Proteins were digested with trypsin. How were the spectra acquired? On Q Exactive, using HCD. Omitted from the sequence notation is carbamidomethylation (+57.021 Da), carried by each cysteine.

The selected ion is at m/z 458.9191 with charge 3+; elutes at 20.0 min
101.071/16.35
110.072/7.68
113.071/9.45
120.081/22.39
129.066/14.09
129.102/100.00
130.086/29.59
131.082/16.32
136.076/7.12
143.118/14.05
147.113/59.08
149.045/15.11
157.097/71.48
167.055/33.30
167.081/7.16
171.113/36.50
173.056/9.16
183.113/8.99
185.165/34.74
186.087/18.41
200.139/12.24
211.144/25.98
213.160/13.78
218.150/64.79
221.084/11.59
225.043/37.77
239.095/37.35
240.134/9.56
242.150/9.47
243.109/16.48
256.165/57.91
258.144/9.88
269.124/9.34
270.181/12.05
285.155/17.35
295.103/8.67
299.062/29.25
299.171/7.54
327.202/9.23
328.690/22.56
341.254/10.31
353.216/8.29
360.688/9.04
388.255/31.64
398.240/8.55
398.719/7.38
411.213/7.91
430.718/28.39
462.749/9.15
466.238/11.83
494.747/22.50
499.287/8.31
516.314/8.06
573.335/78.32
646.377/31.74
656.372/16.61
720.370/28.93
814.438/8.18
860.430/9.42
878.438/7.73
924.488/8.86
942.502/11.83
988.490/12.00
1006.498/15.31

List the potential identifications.
* VGVIGAGTM[+15.9949]GQGIAK (confidence 0.99)

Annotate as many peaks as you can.
129.102 is a_2+, 573.335 is y_6+, 157.097 is b_2+, 218.150 is y_2+, 147.113 is y_1+, 256.165 is b_3+, 171.113 is int IG, 185.165 is int VI-CO, 388.255 is y_4+, 130.086 is y_1-NH3+, 720.370 is y_7+, 430.718 is y_9-H2O++, 328.690 is y_7-CH4SO++, 494.747 is y_11-H2O++, 186.087 is int GQ, 656.372 is y_7-CH4SO+, 243.109 is int GQG, 101.071 is imm. Q, 1006.498 is y_11+, 129.066 is int GA, 143.118 is int IG-CO, 213.160 is int VI, 200.139 is y_2-H2O+, 270.181 is int GVI, 988.490 is y_11-H2O+, 466.238 is y_10-H2O++, 942.502 is y_11-CH4SO+, 242.150 is int IGA, 860.430 is y_9-H2O+, 327.202 is int GVIG, 360.688 is y_7++, 499.287 is y_5-NH3+, 814.438 is y_9-CH4SO+, 516.314 is y_5+, 411.213 is y_8++, 878.438 is y_9+, 299.171 is int QGI

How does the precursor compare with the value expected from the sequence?
Theoretical m/z = 458.9185, thus error = +1.3 ppm.

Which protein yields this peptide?
3-hydroxybutyryl-CoA dehydrogenase (hbd, A0AAQ2UA55), residues 3 to 17; number of other genes with the same peptide: 1.

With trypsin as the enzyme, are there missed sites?
Missed sites: 0.